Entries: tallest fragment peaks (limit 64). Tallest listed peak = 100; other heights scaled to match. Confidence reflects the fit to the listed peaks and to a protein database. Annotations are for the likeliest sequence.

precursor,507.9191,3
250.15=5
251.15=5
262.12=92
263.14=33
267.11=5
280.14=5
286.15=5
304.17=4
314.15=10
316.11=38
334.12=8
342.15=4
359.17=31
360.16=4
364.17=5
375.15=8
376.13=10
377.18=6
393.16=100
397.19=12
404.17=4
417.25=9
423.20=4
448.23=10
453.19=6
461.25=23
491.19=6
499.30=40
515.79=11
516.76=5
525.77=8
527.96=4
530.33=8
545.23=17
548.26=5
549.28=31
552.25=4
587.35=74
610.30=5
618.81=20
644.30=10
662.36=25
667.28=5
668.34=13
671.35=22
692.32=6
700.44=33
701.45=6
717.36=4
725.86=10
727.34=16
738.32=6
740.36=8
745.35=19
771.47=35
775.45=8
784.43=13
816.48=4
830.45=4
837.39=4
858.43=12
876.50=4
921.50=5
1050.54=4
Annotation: {"y4": 499.30, "y4(2+)": 250.15, "y6": 671.35, "y7": 784.43, "y8": 921.50, "y8(2+)": 461.25, "y9": 1050.54, "y9(2+)": 525.77, "y10(2+)": 618.81, "y11(2+)": 668.34, "y12(2+)": 725.86, "b6": 738.32, "y2-17": 286.15, "y9-18(2+)": 516.76}
Call: ADVWEHLGDPVQR
Conf.: 99%
Modifications: none
Precursor mass error: -1.1 ppm
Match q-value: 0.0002
From protein: Tetratricopeptide repeat protein (MXAN_3218, Q1D7F6)
Species: Myxococcus xanthus
Peptide ends: one end was not made by the enzyme
Residues the ladder does not order: G8-D9, P10-R13

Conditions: organism=Myxococcus xanthus DK 1622. Sample details: strain: DK1622 background; material: cells. The protein sample was treated with trypsin for digestion. Note that the data were acquired on Orbitrap Exploris 480 with HCD fragmentation.